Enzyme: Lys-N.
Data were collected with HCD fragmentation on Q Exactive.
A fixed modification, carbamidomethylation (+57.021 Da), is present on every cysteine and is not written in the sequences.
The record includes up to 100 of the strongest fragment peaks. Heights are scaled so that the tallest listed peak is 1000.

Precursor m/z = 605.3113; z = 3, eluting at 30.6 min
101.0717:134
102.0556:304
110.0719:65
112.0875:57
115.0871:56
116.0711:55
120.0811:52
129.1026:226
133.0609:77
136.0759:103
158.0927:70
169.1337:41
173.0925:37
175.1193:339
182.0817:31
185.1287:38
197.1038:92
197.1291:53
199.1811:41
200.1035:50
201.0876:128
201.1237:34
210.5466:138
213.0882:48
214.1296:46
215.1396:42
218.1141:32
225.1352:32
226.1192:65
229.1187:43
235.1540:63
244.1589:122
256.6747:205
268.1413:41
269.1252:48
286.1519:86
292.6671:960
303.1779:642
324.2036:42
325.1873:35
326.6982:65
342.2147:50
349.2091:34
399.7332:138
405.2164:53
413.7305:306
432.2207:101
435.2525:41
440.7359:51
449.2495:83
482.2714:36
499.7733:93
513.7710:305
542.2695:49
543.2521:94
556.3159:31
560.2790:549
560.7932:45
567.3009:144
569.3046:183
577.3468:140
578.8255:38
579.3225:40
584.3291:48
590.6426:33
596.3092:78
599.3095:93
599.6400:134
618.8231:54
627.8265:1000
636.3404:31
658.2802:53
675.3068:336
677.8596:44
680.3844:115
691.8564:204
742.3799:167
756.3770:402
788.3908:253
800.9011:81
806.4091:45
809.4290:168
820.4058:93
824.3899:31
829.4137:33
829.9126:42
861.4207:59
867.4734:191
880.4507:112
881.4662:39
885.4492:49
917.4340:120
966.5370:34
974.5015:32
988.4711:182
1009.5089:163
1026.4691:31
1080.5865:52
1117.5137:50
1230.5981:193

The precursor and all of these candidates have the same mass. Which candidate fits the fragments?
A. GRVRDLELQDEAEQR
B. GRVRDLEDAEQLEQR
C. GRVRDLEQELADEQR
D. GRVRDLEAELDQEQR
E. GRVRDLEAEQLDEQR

Candidate D: GRVRDLEAELDQEQR. Matched b and y ions stand at 16 for A, 16 for B, 16 for C, 23 for D and 20 for E.

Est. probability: 0.99
Fragment assignments:
m/z 175.12: y(1)
m/z 303.18: y(2)
m/z 432.22: y(3)
m/z 560.28: y(4)
m/z 675.31: y(5)
m/z 788.39: y(6)
m/z 917.43: y(7)
m/z 988.47: y(8)
m/z 1117.51: y(9)
m/z 1230.60: y(10)
m/z 800.90: y(13)++
m/z 214.13: b(2)
m/z 235.15: b(4)++
m/z 584.33: b(5)
m/z 292.67: b(5)++
m/z 349.21: b(6)++
m/z 413.73: b(7)++
m/z 449.25: b(8)++
m/z 513.77: b(9)++
m/z 627.83: b(11)++
m/z 691.86: b(12)++
m/z 756.38: b(13)++
m/z 820.41: b(14)++
m/z 158.09: y(1)-NH3
m/z 286.15: y(2)-NH3
m/z 542.27: y(4)-H2O
m/z 543.25: y(4)-NH3
m/z 658.28: y(5)-NH3
m/z 197.10: b(2)-NH3
m/z 567.30: b(5)-NH3
m/z 680.38: b(6)-NH3
m/z 809.43: b(7)-NH3
m/z 405.22: b(7)-NH3++
m/z 440.74: b(8)-NH3++
m/z 1009.51: b(9)-NH3
m/z 618.82: b(11)-H2O++
m/z 599.31: p-H2O+++
m/z 599.64: p-NH3+++
m/z 173.09: int(EA-CO)
m/z 201.09: int(EA)
m/z 201.12: int(DL-CO)
m/z 229.12: int(DL)
m/z 101.07: imm. Q
m/z 102.06: imm. E
m/z 112.09: imm. R-NH3